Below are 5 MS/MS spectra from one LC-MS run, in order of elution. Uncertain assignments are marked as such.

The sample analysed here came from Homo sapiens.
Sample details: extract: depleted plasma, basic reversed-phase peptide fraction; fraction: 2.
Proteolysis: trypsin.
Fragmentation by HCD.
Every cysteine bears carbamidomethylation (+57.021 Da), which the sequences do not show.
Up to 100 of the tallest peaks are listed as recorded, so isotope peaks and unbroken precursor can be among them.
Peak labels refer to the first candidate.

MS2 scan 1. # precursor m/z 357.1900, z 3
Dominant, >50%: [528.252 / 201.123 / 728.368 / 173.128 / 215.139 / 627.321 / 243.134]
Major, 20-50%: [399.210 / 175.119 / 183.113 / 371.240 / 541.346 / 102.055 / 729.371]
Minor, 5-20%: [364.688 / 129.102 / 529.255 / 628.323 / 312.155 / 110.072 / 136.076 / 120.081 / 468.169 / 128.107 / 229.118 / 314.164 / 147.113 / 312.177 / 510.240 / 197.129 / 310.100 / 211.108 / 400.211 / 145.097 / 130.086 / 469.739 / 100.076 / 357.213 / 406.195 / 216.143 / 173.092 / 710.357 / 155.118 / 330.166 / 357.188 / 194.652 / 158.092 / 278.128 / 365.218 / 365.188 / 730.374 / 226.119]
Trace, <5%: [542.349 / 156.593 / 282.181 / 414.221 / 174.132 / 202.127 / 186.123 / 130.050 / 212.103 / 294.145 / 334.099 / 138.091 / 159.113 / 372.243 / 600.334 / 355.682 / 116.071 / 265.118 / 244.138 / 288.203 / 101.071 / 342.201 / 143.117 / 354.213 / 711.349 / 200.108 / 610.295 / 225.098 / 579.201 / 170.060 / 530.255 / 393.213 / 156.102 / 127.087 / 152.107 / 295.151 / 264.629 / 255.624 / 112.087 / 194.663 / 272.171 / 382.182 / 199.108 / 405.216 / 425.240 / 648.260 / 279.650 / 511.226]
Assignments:
175.12 → y1+
312.18 → y2+
156.59 → y2++
399.21 → y3+
200.11 → y3++
528.25 → y4+
264.63 → y4++
627.32 → y5+
314.16 → y5++
728.37 → y6+
364.69 → y6++
414.22 → y7++
243.13 → b2+
342.20 → b3+
158.09 → y1-NH3+
382.18 → y3-NH3+
510.24 → y4-H2O+
511.23 → y4-NH3+
255.62 → y4-H2O++
610.30 → y5-NH3+
710.36 → y6-H2O+
405.22 → y7-H2O++
469.74 → y8-H2O++
425.24 → b4-H2O+
215.14 → a2+
173.13 → internal VT-CO
183.11 → internal VT-H2O
201.12 → internal VT
211.11 → internal EV-H2O
225.10 → internal SH
229.12 → internal EV
312.16 → internal EVT-H2O
330.17 → internal EVT
102.06 → immonium E
110.07 → immonium H
112.09 → immonium R-NH3
174.13 → internal VT-CO 13C
202.13 → internal VT 13C
216.14 → a2+ 13C
244.14 → b2+ 13C
365.19 → y6++ 13C
400.21 → y3+ 13C
529.26 → y4+ 13C
530.26 → y4+ 13C2
628.32 → y5+ 13C
729.37 → y6+ 13C
730.37 → y6+ 13C2
Hits:
#1 LEVTVESHR 90%
Calculated mass: 1068.5564 Da; Matched intensity: 74%; Measured neutral mass: 1068.548 Da; Order not fixed by the main ion series: L1-E2

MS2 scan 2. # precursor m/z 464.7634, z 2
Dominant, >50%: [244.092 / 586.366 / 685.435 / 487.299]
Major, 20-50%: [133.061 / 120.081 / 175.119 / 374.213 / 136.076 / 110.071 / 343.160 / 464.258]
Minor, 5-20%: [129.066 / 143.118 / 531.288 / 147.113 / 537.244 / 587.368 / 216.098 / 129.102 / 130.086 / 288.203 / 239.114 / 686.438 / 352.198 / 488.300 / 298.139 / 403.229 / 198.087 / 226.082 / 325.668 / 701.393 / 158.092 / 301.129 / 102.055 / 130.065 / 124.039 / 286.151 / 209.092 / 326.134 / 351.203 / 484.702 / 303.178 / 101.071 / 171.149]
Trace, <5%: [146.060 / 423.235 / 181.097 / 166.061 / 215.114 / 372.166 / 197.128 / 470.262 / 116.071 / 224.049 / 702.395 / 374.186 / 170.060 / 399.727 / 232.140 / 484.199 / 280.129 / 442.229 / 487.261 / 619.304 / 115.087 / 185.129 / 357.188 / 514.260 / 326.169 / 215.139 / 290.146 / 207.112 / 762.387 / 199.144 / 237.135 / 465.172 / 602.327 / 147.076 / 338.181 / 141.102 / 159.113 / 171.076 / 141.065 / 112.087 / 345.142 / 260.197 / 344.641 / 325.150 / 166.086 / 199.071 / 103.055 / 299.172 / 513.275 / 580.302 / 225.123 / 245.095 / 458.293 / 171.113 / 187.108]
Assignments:
175.12 → y1+
232.14 → y2+
303.18 → y3+
374.21 → y4+
487.30 → y5+
586.37 → y6+
685.44 → y7+
244.09 → b2+
343.16 → b3+
442.23 → b4+
158.09 → y1-NH3+
215.11 → y2-NH3+
286.15 → y3-NH3+
357.19 → y4-NH3+
226.08 → b2-H2O+
325.15 → b3-H2O+
326.13 → b3-NH3+
216.10 → a2+
129.07 → internal AG
171.15 → internal VV-CO
185.13 → internal IA
199.14 → internal VV
101.07 → immonium Q
112.09 → immonium R-NH3
245.10 → b2+ 13C
488.30 → y5+ 13C
587.37 → y6+ 13C
686.44 → y7+ 13C
Hits:
#1 N(+0.98)QVVIAAGR 60%
#2 NQ(+0.98)VVIAAGR 40%
Measured neutral mass: 927.512 Da

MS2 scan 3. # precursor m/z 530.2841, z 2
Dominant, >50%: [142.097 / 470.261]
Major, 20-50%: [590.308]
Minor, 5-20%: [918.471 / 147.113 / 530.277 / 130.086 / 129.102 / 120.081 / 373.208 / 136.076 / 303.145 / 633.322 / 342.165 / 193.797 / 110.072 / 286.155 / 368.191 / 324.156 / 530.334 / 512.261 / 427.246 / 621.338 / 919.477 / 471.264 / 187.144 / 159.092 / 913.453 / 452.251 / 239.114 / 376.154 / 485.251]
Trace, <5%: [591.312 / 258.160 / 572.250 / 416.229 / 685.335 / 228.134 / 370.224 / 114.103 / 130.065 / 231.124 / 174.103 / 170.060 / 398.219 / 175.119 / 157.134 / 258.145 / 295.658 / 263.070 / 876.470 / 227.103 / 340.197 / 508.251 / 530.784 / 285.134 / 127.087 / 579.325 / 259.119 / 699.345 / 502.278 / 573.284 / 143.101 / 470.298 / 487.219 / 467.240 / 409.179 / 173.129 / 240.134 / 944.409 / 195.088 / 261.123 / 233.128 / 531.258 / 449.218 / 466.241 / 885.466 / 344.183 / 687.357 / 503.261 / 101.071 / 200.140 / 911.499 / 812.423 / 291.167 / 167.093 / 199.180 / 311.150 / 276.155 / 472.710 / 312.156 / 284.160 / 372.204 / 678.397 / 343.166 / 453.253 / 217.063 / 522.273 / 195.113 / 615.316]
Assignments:
147.11 → y1+
276.16 → y2+
373.21 → y3+
470.26 → y4+
633.32 → y5+
918.47 → y7+
913.45 → b7+
129.10 → y1-H2O+
130.09 → y1-NH3+
258.15 → y2-H2O+
452.25 → y4-H2O+
615.32 → y5-H2O+
530.28 → precursor++
324.16 → internal PPE
449.22 → internal WVY
487.22 → internal YPPE
136.08 → immonium Y
159.09 → immonium W
453.25 → y4-H2O+ 13C
471.26 → y4+ 13C
530.78 → precursor++ 13C
919.48 → y7+ 13C
Hits:
#1 (+42.01)-VWVYPPEK 90%
Calculated mass: 1058.5437 Da; Matched intensity: 36%; Measured neutral mass: 1058.554 Da; Order not fixed by the main ion series: W2-V3

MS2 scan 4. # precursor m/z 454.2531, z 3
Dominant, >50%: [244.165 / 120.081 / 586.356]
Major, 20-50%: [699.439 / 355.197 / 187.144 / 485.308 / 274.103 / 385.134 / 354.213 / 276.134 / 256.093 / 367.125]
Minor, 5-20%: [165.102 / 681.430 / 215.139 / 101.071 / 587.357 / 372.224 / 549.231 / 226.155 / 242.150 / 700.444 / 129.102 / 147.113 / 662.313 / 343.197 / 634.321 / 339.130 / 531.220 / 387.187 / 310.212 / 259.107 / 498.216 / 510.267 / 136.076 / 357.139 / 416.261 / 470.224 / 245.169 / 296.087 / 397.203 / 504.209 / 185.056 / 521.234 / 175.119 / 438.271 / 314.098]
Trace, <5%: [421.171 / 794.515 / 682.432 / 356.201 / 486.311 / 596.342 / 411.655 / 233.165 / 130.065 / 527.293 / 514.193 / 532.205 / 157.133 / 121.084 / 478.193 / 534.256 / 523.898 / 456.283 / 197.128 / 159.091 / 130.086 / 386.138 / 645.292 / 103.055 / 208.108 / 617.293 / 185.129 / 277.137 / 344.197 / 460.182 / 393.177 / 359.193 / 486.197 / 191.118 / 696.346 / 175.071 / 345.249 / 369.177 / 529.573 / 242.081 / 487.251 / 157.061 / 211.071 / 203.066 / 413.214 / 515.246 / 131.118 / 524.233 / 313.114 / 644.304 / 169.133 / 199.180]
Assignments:
147.11 → y1+
244.17 → y2+
372.22 → y3+
485.31 → y4+
586.36 → y5+
699.44 → y6+
276.13 → b2+
478.19 → b4+
549.23 → b5+
662.31 → b6+
129.10 → y1-H2O+
130.09 → y1-NH3+
226.16 → y2-H2O+
354.21 → y3-H2O+
355.20 → y3-NH3+
681.43 → y6-H2O+
794.52 → y7-H2O+
259.11 → b2-NH3+
460.18 → b4-H2O+
531.22 → b5-H2O+
532.21 → b5-NH3+
644.30 → b6-H2O+
645.29 → b6-NH3+
521.23 → a5+
634.32 → a6+
157.13 → internal AI-CO
175.07 → internal N(+0.98)S-CO
185.06 → internal N(+0.98)S-H2O
185.13 → internal AI
187.14 → internal LT-CO
197.13 → internal LT-H2O
203.07 → internal N(+0.98)S
215.14 → internal LT
242.15 → internal IQ
256.09 → internal N(+0.98)SA-H2O
274.10 → internal N(+0.98)SA
343.20 → internal TIQ
387.19 → internal N(+0.98)SAI
456.28 → internal LTIQ
101.07 → immonium Q
120.08 → immonium F
121.08 → immonium F 13C
245.17 → y2+ 13C
277.14 → b2+ 13C
344.20 → internal TIQ 13C
356.20 → y3-NH3+ 13C
486.31 → y4+ 13C
587.36 → y5+ 13C
682.43 → y6-H2O+ 13C
700.44 → y6+ 13C
Hits:
#1 FQN(+0.98)SAILTIQPK 99%
Calculated mass: 1359.7398 Da; Matched intensity: 75%; Measured neutral mass: 1359.737 Da; Order not fixed by the main ion series: F1-Q2, N3-S4

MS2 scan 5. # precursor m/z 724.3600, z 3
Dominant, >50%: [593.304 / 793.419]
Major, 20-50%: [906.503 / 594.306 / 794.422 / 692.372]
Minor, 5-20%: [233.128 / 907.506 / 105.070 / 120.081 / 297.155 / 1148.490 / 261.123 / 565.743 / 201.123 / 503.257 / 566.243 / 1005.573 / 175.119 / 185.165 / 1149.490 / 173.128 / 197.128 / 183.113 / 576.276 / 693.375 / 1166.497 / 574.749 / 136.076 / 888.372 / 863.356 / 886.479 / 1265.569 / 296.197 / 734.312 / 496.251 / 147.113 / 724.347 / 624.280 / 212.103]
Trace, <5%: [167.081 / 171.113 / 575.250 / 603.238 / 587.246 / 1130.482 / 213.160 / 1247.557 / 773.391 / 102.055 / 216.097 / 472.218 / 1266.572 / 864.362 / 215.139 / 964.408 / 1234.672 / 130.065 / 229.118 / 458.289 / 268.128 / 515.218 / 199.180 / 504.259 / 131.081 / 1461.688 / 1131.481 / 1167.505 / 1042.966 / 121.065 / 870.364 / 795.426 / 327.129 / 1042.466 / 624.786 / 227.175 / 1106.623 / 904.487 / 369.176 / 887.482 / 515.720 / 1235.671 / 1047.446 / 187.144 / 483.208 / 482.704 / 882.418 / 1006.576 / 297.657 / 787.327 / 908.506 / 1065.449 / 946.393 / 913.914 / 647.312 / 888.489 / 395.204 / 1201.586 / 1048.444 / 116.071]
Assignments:
175.12 → y1+
395.20 → y3+
496.25 → y4+
593.30 → y5+
297.16 → y5++
692.37 → y6+
793.42 → y7+
906.50 → y8+
1005.57 → y9+
1106.62 → y10+
261.12 → b2+
472.22 → b4+
587.25 → b5+
734.31 → b6+
863.36 → b7+
964.41 → b8+
1065.45 → b9+
1166.50 → b10+
1265.57 → b11+
576.28 → y5-NH3+
946.39 → b8-H2O+
1047.45 → b9-H2O+
1148.49 → b10-H2O+
1247.56 → b11-H2O+
1461.69 → b13-H2O+
233.13 → a2+
173.13 → internal TV-CO
183.11 → internal TV-H2O
185.17 → internal VI-CO
187.14 → internal IT-CO
197.13 → internal VP
201.12 → internal TV
212.10 → internal PN
213.16 → internal VI
215.14 → internal IT
327.13 → internal PNN(+0.98)
603.24 → internal PNN(+0.98)FE
102.06 → immonium E
120.08 → immonium F
136.08 → immonium Y
297.66 → y5++ 13C
594.31 → y5+ 13C
693.38 → y6+ 13C
794.42 → y7+ 13C
795.43 → y7+ 13C2
864.36 → b7+ 13C
907.51 → y8+ 13C
908.51 → y8+ 13C2
1006.58 → y9+ 13C
1048.44 → b9-H2O+ 13C
1149.49 → b10-H2O+ 13C
1167.51 → b10+ 13C
1266.57 → b11+ 13C
Hits:
#1 PYPNN(+0.98)FETTTVITVPTGYR 95%
#2 PYPN(+0.98)NFETTTVITVPTGYR 5%
Calculated mass: 2170.0583 Da; Matched intensity: 73%; Measured neutral mass: 2170.058 Da; Order not fixed by the main ion series: P1-Y2, P3-N4, G17-Y18